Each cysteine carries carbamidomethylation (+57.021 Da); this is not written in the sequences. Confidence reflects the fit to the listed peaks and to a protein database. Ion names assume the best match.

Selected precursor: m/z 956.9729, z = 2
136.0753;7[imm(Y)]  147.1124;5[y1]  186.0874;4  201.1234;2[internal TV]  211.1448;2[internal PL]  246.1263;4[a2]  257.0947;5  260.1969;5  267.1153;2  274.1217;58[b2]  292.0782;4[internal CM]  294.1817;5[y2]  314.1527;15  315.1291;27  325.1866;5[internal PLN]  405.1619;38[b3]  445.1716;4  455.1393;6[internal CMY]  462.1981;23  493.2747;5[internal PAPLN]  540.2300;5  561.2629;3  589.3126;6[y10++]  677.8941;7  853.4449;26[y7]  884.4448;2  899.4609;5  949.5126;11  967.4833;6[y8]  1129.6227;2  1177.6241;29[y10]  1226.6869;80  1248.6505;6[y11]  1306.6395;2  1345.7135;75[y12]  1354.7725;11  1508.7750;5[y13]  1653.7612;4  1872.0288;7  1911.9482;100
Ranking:
  LCMYPAPLNPFTVDFK | almost certain, 99%
Theoretical neutral mass: 1911.9263 Da
Matched intensity: 48%
Backbone bonds with an ion: 9 of 15
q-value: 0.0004

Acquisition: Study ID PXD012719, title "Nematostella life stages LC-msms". Organism(s): Nematostella vectensis. The enzyme used for digestion was trypsin. Spectra from Q Exactive. These are deconvoluted peaks, so an ion of higher charge, the precursor included, can appear at its 1+ m/z.